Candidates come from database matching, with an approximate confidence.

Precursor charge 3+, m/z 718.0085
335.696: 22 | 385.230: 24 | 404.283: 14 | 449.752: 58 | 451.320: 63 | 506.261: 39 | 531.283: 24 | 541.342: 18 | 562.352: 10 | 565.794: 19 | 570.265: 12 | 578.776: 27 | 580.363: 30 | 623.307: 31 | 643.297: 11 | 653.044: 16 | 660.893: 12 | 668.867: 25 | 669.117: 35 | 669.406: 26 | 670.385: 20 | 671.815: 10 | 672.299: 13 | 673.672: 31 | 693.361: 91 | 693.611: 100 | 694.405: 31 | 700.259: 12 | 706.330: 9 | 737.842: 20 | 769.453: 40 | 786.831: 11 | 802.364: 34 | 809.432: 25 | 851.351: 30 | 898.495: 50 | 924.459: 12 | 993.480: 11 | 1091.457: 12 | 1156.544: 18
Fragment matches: 451.320 y1+ +K(tmtpro); 580.363 y2+ +E; 694.405 y3+ +N; 809.432 y4+ +D; 924.459 y5+ +D; 1091.457 y6+ +S(ph); 404.283 b1+ +(tmtpro)-V; 541.342 b2+ +H; 670.385 b3+ +E; 335.696 b3++; 769.453 b4+ +V; 385.230 b4++; 898.495 b5+ +E; 449.752 b5++; 531.283 b6++ +Y; 672.299 b8++ +S(ph)D; 786.831 b10++ +DN; 851.351 b11++ +E; 562.352 y2-H2O+; 993.480 y6-H3PO4+; 1156.544 y7-H3PO4+; 578.776 y7-H3PO4++; 643.297 y8-H3PO4++; 565.794 b7-H3PO4++; 623.307 b8-H3PO4++; 737.842 b10-H3PO4++; 802.364 b11-H3PO4++
ID: (tmtpro)-VHEVEYS(ph)DDNEK(tmtpro)
Estimated confidence: 0.99
PTMs: a TMTpro tag on the N-terminus, phosphorylation on S7 and a TMTpro tag on K12
Mass error: +0.8 ppm
Backbone bonds with an ion: 11 of 11
Protein: Uncharacterized protein (PF3D7_1460500, Q8IKM7)
Residues: 142-153
Measured neutral mass: 2151.004 Da
Residues the ladder does not order: none

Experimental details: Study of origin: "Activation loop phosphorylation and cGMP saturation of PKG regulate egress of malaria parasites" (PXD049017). The analysed material came from Plasmodium falciparum 3D7. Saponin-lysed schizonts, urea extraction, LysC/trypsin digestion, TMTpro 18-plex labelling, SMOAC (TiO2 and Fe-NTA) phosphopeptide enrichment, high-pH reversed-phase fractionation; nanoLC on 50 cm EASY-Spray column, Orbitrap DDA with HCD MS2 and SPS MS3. Experimental condition: strain: 3D7; material: schizonts; treatment: compound 2 for 2 h then washout for 15 min; extract: phosphopeptides (SMOAC TiO2 and Fe-NTA), high pH reversed-phase fraction; tmt mix: PKG-GFP control, pkg T695A and pkg T695E lines (rapamycin treated), 3 biological x 2 technical replicates; fraction: 4. Proteolysis was carried out with trypsin. Acquired on Orbitrap Eclipse with CID.